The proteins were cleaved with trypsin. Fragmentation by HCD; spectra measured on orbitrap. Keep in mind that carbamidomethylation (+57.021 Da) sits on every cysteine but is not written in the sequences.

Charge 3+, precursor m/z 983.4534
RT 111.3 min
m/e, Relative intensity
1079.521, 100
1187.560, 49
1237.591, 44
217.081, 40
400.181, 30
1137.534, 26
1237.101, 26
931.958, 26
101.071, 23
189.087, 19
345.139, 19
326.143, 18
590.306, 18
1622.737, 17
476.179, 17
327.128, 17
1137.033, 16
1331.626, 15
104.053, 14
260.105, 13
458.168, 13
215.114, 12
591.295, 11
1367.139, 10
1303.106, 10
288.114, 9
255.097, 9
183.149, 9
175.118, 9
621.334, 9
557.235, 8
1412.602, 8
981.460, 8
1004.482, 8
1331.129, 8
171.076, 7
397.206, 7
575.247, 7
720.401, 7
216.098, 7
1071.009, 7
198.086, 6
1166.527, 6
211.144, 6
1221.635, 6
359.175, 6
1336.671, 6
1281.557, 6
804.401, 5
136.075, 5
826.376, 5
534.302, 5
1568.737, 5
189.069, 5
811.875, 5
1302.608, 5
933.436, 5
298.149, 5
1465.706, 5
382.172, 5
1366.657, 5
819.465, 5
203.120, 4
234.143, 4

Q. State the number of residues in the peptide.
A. 27 amino acid residues.

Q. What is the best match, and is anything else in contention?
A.
  SEAGMVTDPVTCRPDNTLAQ[+0.9840]VDALCAR (confident, 98%)

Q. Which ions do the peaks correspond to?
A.
| m/z | ion |
|---|---|
| 104.05 | imm. M |
| 175.12 | y1+ |
| 189.07 | internal GM |
| 189.09 | a2+ |
| 198.09 | internal NT-H2O |
| 216.10 | internal NT |
| 217.08 | b2+ |
| 260.11 | internal AGM |
| 327.13 | b4-H2O+ |
| 345.14 | b4+ |
| 359.18 | internal AGMV |
| 458.17 | b5-H2O+ |
| 476.18 | b5+ |
| 557.24 | b6-H2O+ |
| 575.25 | b6+ |
| 590.31 | y5+ |
| 804.40 | y7+ |
| 933.44 | y8+ |
| 981.46 | y17++ |
| 1004.48 | y9+ |
| 1071.01 | y19-NH3++ |
| 1079.52 | y19++ |
| 1137.03 | y20++ |
| 1137.53 | y20++ isotope |
| 1187.56 | y21++ |
| 1237.10 | y22++ |
| 1302.61 | y23++ |
| 1303.11 | y23++ isotope |
| 1331.13 | y24++ |
| 1331.63 | y24++ isotope |

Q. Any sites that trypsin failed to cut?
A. No.

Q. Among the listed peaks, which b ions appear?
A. b2, b4, b5 and b6.

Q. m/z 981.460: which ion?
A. m/z 981.460 is identified as y17++, representing the last 17 residues (TCRPDNTLAQVDALCAR), charge 2+.

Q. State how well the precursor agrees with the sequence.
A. Theoretical m/z 983.4564; mass error -3.1 ppm.